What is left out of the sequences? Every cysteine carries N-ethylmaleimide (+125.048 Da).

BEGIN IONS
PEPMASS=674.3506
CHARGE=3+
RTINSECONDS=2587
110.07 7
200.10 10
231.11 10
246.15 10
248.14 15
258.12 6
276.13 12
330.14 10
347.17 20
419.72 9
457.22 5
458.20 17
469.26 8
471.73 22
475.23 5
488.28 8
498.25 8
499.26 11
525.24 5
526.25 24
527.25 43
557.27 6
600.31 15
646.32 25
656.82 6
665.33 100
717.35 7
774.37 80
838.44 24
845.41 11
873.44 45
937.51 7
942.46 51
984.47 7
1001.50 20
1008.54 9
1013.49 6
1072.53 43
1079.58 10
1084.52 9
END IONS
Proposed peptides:
  TLHSTLNAVAAPGSTPADAAR: high, 90%
Modified residues: none
Chemical formula: C85H141N27O30
Calculated mass: 2020.0338 Da
Precursor mass error: -1.9 ppm
Explained intensity: 28%
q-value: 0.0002
Organism: Rhodotorula toruloides
Observed mass: 2020.030 Da
Stretches of unproven order: T1-A8, G13-T15, P16-A19, A20-R21
Fragment assignments: 246.15 = y2; 600.31 = y6; 845.41 = y9; 942.46 = y10; 471.73 = y10++; 1013.49 = y11; 1084.52 = y12; 838.44 = b8; 419.72 = b8++; 937.51 = b9; 469.26 = b9++; 1008.54 = b10; 1079.58 = b11; 498.25 = y11-H2O++; 110.07 = immonium H

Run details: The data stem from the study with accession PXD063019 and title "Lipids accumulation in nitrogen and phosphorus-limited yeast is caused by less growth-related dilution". Species listed for the study: Yarrowia lipolytica and Rhodotorula toruloides. Experimental condition: strain: IFO0880; material: cells; method: label-free data-dependent acquisition, Orbitrap Fusion Lumos. For digestion, trypsin was used. The data were collected using HCD fragmentation.